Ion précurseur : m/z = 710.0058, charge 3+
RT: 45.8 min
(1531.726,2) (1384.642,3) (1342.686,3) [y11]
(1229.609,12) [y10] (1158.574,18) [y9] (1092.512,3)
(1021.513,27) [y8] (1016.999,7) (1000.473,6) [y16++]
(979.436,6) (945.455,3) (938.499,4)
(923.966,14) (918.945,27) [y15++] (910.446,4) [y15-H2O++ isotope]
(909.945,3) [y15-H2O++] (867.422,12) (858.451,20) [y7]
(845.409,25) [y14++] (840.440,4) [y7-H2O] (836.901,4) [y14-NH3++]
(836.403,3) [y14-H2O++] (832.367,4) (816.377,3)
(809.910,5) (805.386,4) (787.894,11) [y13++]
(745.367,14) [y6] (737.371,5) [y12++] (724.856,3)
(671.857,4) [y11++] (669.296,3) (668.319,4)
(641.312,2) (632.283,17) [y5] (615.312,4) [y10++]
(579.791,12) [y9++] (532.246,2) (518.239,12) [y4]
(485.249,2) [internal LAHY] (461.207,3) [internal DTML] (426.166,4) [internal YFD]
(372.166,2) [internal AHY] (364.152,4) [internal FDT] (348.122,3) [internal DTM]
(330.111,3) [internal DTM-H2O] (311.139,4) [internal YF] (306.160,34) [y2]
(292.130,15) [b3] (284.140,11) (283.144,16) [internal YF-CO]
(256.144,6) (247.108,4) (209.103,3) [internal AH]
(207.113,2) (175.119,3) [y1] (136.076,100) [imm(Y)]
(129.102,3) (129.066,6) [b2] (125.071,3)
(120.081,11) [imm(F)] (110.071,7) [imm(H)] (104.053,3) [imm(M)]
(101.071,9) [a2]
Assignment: GAYFDTMLAHYLINPDMR
Conf.: very high, 99%
Lower-ranked matches: none
Explained intensity: 80%
Bond coverage: 15 of 17
Protein: DNA polymerase I (polA, F0RC33)
Taxon: Cellulophaga lytica
Residues the ladder does not order: G1-A2, P15-D16

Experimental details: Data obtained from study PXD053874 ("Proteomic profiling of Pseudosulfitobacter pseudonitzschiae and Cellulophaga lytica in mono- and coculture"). The study's record names Cellulophaga lytica and Pseudosulfitobacter pseudonitzschiae. Sample conditions: material: cells from agar colonies; medium: RMAR agar (1.2% agar). Proteolysis was carried out with trypsin. Acquisition: HCD on Orbitrap Exploris 480.